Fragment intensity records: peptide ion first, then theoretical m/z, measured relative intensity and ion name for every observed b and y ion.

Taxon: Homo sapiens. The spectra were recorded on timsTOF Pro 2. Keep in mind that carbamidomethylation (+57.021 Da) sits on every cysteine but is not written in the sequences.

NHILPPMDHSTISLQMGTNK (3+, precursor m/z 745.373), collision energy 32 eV
252.1091 (0.438) <b2>; 261.1557 (0.253) <y2>; 336.6950 (0.327) <b6++>; 362.2034 (0.333) <y3>; 365.1932 (0.500) <b3>; 419.2249 (0.241) <y4>; 478.2773 (1.000) <b4>; 528.2582 (0.142) <b9++>; 550.2654 (0.333) <y5>; 571.7742 (0.259) <b10++>;
622.2980 (0.154) <b11++>; 658.8350 (0.271) <y12++>; 678.3239 (0.142) <y6>; 678.8401 (0.278) <b12++>; 722.3561 (0.161) <b13++>; 791.4080 (0.284) <y7>; 878.4400 (0.309) <y8>; 878.9214 (0.253) <y16++>; 918.4502 (0.173) <b8>; 935.4635 (0.284) <y17++>;
936.9584 (0.302) <b17++>; 991.5241 (0.142) <y9>; 992.0056 (0.352) <y18++>; 1092.5718 (0.148) <y10>; 1179.6038 (0.123) <y11>

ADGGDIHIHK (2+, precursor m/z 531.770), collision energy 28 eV
284.1717 (1.000) <y2>; 397.2558 (0.276) <y3>; 416.1412 (0.533) <b5>; 529.2253 (0.190) <b6>; 534.3147 (0.705) <y4>; 647.3987 (0.486) <y5>; 666.2842 (0.400) <b7>; 762.4257 (0.333) <y6>; 779.3682 (0.105) <b8>; 819.4471 (0.209) <y7>;
876.4686 (0.886) <y8>; 916.4272 (0.124) <b9>; 991.4955 (0.200) <y9>

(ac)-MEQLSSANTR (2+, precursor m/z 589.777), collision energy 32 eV
276.1666 (0.050) <y2>; 303.1009 (0.139) <b2>; 390.2096 (0.122) <y3>; 431.1595 (0.113) <b3>; 461.2467 (0.085) <y4>; 544.2436 (0.082) <b4>; 548.2787 (0.386) <y5>; 635.3107 (1.000) <y6>; 748.3948 (0.523) <y7>; 876.4534 (0.046) <y8>;
1005.4960 (0.019) <y9>

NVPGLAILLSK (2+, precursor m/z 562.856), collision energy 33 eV
234.1448 (0.428) <y2>; 347.2289 (0.255) <y3>; 368.1928 (0.398) <b4>; 460.3130 (0.551) <y4>; 573.3970 (0.428) <y5>; 644.4341 (0.867) <y6>; 757.5182 (0.408) <y7>; 814.5397 (0.704) <y8>; 911.5924 (1.000) <y9>

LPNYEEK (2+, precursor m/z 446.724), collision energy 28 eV
276.1554 (0.241) <y2>; 325.1870 (0.034) <b3>; 405.1980 (0.608) <y3>; 488.2504 (0.126) <b4>; 568.2613 (0.476) <y4>; 617.2930 (0.196) <b5>; 682.3043 (1.000) <y5>; 779.3570 (0.936) <y6>

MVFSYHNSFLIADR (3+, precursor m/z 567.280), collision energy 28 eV
231.1162 (0.244) <b2>; 361.1830 (0.244) <y3>; 378.1846 (0.447) <b3>; 474.2671 (0.322) <y4>; 536.7803 (0.381) <y9++>; 587.3511 (0.310) <y5>; 618.3120 (0.345) <y10++>; 661.8280 (0.405) <y11++>; 734.4196 (0.071) <y6>; 735.3622 (1.000) <y12++>;
765.3389 (0.155) <b6>; 784.8964 (0.333) <y13++>; 821.4516 (0.149) <y7>; 935.4945 (0.137) <y8>; 1072.5535 (0.143) <y9>

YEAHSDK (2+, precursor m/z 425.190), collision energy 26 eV
293.1132 (0.187) <b2>; 349.1718 (0.411) <y3>; 364.1503 (0.050) <b3>; 486.2307 (0.416) <y4>; 501.2092 (0.105) <b4>; 557.2678 (1.000) <y5>; 588.2413 (0.132) <b5>; 686.3104 (0.466) <y6>; 703.2682 (0.119) <b6>

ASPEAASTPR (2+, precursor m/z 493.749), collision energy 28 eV
272.1717 (0.403) <y2>; 373.2194 (0.318) <y3>; 385.1718 (0.178) <b4>; 456.2089 (0.078) <b5>; 460.2514 (0.163) <y4>; 527.2460 (0.078) <b6>; 531.2885 (0.604) <y5>; 602.3256 (1.000) <y6>; 731.3682 (0.566) <y7>; 828.4210 (0.473) <y8>;
915.4531 (0.078) <y9>

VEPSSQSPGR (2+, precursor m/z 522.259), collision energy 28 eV
232.1404 (0.391) <y2>; 329.1932 (0.768) <y3>; 416.2252 (1.000) <y4>; 544.2838 (0.290) <y5>; 631.3158 (0.493) <y6>; 718.3478 (0.609) <y7>; 815.4006 (0.725) <y8>

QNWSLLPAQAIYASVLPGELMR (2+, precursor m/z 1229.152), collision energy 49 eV
243.1088 (0.173) <b2>; 419.2435 (0.473) <y3>; 429.1881 (0.167) <b3>; 516.2201 (0.307) <b4>; 548.2861 (0.240) <y4>; 605.3076 (0.193) <y5>; 629.3042 (0.460) <b5>; 702.3604 (0.440) <y6>; 742.3882 (1.000) <b6>; 815.4444 (0.313) <y7>;
910.4781 (0.293) <b8>; 914.5128 (0.280) <y8>; 1001.5448 (0.167) <y9>; 1072.5819 (0.073) <y10>; 1109.5739 (0.147) <b10>; 1222.6578 (0.153) <b11>; 1235.6453 (0.067) <y11>; 1348.7294 (0.153) <y12>; 1385.7212 (0.087) <b12>